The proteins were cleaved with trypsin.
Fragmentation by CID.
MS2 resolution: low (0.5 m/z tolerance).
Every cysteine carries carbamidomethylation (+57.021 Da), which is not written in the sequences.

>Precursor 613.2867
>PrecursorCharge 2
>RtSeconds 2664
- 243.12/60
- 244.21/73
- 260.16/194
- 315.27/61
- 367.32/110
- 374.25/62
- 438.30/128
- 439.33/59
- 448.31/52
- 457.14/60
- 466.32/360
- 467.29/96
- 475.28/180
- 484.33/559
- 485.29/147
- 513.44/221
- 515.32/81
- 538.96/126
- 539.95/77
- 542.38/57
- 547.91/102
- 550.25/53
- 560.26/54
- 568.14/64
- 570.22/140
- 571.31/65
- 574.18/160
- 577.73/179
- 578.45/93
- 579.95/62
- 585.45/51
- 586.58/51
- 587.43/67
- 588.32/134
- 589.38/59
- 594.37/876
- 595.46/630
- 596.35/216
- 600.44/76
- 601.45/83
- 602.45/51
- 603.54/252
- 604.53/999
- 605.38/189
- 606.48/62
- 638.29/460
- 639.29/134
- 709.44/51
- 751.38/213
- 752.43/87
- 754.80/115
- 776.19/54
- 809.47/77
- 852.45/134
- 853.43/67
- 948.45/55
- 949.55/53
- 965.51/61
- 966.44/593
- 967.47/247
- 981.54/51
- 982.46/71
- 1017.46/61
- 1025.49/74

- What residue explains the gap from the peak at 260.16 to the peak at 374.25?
  They sit 114.09 apart, and that matches asparagine (N) (residue mass 114.04).

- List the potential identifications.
  MQNTLYCAPK, 99%

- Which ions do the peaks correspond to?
    243.12 b2-NH3
  244.21 y2
  260.16 b2
  315.27 y3
  374.25 b3
  475.28 y4 or b4
  538.96 y9-H2O++
  547.91 y9++
  570.22 b5-H2O
  588.32 b5
  589.38 b5 M+1
  604.53 precursor-H2O++
  638.29 y5
  639.29 y5 M+1
  751.38 y6 or b6
  852.45 y7
  853.43 y7 M+1
  948.45 y8-H2O
  965.51 b8-NH3
  966.44 y8
  967.47 y8 M+1
  982.46 b8

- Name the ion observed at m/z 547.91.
  The ion observed at m/z 547.91 is y9++. It represents the last 9 residues (QNTLYCAPK), charge 2+.

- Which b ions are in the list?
  b2, b3, b5 and b8.